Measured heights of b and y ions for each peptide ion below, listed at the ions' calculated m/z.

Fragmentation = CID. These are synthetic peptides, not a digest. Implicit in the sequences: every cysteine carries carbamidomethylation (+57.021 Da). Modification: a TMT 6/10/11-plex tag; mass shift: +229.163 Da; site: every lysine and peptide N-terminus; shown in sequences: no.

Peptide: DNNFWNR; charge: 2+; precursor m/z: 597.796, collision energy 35
175.119 9 y1; 289.162 4 y2; 345.197 65 b1;
459.240 16 b2; 475.241 11 y3; 573.283 43 b3;
622.310 13 y4; 720.351 100 b4; 736.353 12 y5;
850.395 79 y6; 906.431 49 b5; 1020.474 51 b6

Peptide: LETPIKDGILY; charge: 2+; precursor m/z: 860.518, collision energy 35
343.254 5 b1; 472.297 13 b2; 570.873 5 b6(2+);
573.345 9 b3; 574.350 2 y8(2+); 580.298 2 y5;
628.387 100 b7(2+); 656.897 24 b8(2+); 670.397 1 b4;
689.395 4 y10(2+); 713.440 38 b9(2+); 769.982 86 b10(2+);
783.481 5 b5; 937.556 4 y6; 1147.692 14 y8;
1248.740 8 y9; 1377.783 5 y10

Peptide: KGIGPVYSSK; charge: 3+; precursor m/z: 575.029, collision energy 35
188.642 3 y1(2+); 232.158 48 y2(2+); 294.218 8 b1(2+);
322.728 18 b2(2+); 357.205 3 y4(2+); 376.276 32 y1;
379.270 48 b3(2+); 407.781 55 b4(2+); 455.266 6 y6(2+);
456.308 24 b5(2+); 463.308 27 y2; 483.777 4 y7(2+);
505.842 100 b6(2+); 540.319 6 y8(2+); 550.340 71 y3;
568.829 54 y9(2+); 587.428 34 b1; 630.889 26 b8(2+);
644.450 7 b2; 674.405 11 b9(2+); 713.403 88 y4;
757.534 17 b3; 812.472 11 y5; 814.555 18 b4;
909.524 17 y6; 966.546 28 y7; 1010.676 6 b6;
1079.630 2 y8; 1136.651 5 y9; 1173.740 4 b7;
1260.772 2 b8

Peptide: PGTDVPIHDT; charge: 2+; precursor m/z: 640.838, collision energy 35
291.648 2 y5(2+); 372.151 22 y3; 398.695 4 y7(2+);
485.292 3 b3; 523.795 65 b8(2+); 581.309 100 b9(2+);
582.288 64 y5; 600.319 51 b4; 681.357 25 y6;
699.387 51 b5; 796.440 4 b6; 909.524 74 b7

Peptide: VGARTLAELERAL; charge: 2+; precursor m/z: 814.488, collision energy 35
329.239 9 b1; 359.240 16 y3; 365.708 2 y6(2+);
386.260 2 b2; 401.227 1 y7(2+); 414.269 2 b6(2+);
457.297 4 b3; 488.283 5 y4; 514.309 11 b8(2+);
570.851 19 b9(2+); 586.343 5 y10(2+); 601.367 45 y5;
613.398 12 b4; 621.862 6 y11(2+); 635.372 32 b10(2+);
650.373 6 y12(2+); 713.422 100 b11(2+); 714.446 18 b5;
730.409 7 y6; 748.941 66 b12(2+); 801.446 8 y7;
827.530 2 b6; 898.567 8 b7; 914.531 11 y8;
1015.578 16 y9; 1027.610 67 b8; 1140.694 5 b9;
1171.679 2 y10; 1242.716 3 y11; 1269.736 33 b10;
1299.738 2 y12

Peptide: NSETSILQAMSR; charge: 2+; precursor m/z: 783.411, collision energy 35
344.213 10 b1; 393.191 2 y3; 431.245 8 b2;
464.229 6 y4; 560.288 20 b3; 592.287 7 y5;
661.335 8 b4; 705.371 12 y6; 748.367 100 b5;
818.455 6 y7; 861.452 26 b6; 905.487 11 y8;
974.536 16 b7; 1006.535 22 y9; 1102.594 11 b8;
1135.578 7 y10; 1173.631 8 b9; 1222.610 13 y11;
1304.672 4 b10; 1391.704 7 b11

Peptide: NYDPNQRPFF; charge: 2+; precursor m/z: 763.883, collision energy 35
344.213 4 b1; 410.207 1 y3; 507.276 4 b2;
559.283 7 b7(2+); 566.309 1 y4; 622.303 100 b3;
681.344 23 b9(2+); 719.356 1 b4; 808.410 1 y6;
833.399 1 b5; 905.463 96 y7; 961.458 1 b6;
1020.490 1 y8; 1183.553 1 y9